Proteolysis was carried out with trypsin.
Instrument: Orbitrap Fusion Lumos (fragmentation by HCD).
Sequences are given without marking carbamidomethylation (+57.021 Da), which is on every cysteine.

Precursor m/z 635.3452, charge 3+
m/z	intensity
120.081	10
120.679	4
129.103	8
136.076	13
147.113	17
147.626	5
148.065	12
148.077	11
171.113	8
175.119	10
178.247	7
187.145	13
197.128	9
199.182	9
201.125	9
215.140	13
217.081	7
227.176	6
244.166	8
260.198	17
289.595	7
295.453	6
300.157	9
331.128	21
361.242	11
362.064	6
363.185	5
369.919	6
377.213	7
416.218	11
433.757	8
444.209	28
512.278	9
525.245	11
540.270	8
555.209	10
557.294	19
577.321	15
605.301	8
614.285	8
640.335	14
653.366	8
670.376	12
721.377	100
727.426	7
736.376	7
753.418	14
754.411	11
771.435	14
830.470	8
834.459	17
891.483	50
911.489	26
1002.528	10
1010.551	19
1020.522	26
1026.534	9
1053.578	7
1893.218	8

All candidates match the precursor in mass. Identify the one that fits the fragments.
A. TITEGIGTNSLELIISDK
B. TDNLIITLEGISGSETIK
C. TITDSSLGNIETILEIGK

Choice B (TDNLIITLEGISGSETIK). Series b and y, matched ions: 2 for A, 14 for B and 3 for C.

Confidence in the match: 0.99
Labelled peaks: 147.113: y1, 260.198: y2, 361.242: y3, 577.321: y5, 721.377: y7, 834.459: y8, 891.483: y9, 1020.522: y10, 217.081: b2, 331.128: b3, 444.209: b4, 557.294: b5, 670.376: b6, 771.435: b7, 129.103: y1-H2O, 1002.528: y10-H2O, 540.270: b5-NH3, 753.418: b7-H2O, 754.411: b7-NH3, 416.218: a4, 171.113: GI internal, 187.145: IT-CO internal, 197.128: IT-H2O internal, 199.182: LI-CO internal, 201.125: IS internal, 215.140: IT internal, 227.176: LI internal, 300.157: LEG internal